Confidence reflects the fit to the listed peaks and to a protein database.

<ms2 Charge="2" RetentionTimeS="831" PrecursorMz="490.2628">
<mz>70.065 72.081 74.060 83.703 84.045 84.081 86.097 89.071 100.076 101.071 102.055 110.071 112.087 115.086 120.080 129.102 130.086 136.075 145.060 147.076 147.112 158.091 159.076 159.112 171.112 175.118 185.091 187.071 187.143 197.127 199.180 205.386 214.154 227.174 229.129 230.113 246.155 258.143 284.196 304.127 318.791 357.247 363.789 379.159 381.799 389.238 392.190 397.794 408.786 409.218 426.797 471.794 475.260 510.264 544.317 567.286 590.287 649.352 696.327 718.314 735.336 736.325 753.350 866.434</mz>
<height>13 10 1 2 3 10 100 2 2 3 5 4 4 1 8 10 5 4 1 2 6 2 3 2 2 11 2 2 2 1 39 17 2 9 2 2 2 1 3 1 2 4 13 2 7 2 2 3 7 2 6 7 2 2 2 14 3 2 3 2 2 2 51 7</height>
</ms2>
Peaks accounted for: Imm-T at 74.060 | Imm-E-H2O at 84.045 | Imm-L/I at 86.097 | Imm-E at 102.055 | Imm-R-NH3 at 112.087 | Imm-Y at 136.075 | y1-NH3 at 158.091 | int. GT at 159.076 | int. LG at 171.112 | y1 at 175.118 | int. GE at 187.071 | a2 at 199.180 | b2 at 227.174 | y2-NH3 at 229.129 | y2 at 246.155 | b3 at 284.196 | y3-NH3 at 392.190 | y3 at 409.218 | y4 at 510.264 | y5 at 567.286 | y6 at 696.327 | y7-H2O at 735.336 | y7-NH3 at 736.325 | y7 at 753.350 | y8 at 866.434
Match: LLGEGTYAR
Conf.: 0.99
Elemental formula: C43H70N12O14 | Mass error: -2.4 ppm | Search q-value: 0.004 | Neutral mass: 978.511 Da | Specificity: one end was not made by the enzyme

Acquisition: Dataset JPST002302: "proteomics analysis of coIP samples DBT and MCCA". Organism(s): Mus musculus. Sample details: treatment: anti-DBT antibody pull-down. The proteins had been digested by trypsin. The peptide ions were fragmented by HCD; the mass spectrometer was Q Exactive.